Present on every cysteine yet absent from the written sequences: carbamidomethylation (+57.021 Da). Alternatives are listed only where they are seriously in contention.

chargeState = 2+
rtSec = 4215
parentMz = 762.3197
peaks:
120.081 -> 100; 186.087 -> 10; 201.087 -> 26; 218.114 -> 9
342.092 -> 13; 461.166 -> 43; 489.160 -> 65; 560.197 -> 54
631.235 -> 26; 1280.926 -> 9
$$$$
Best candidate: [-17.0265]-QDDFAAEVASMTGQA - 90%
PTMs: cyclisation to pyroglutamate on the N-terminus | Error: +0.2 ppm | Matched intensity: 97% | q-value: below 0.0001 | From protein: Elongation factor Ts (tsf, B8GWS2) | Precursor neutral mass: 1522.625 Da | Order not fixed by the main ion series: Q1-D3, E7-G13, Q14-A15
Peak annotations:
120.081: imm F
489.160: b4
560.197: b5
461.166: a4
631.235: b6
201.087: y2-17
342.092: b3
186.087: int(GQ)
218.114: y2

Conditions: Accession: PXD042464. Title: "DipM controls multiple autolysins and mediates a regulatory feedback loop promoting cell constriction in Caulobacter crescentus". The sample under study is from Caulobacter vibrioides. Experimental condition: strain: NA1000 derivative; material: cells; extract: anti-FLAG co-immunoprecipitation after formaldehyde crosslinking. Digestion: trypsin. Tandem mass spectra were obtained on Q Exactive Plus by means of HCD fragmentation.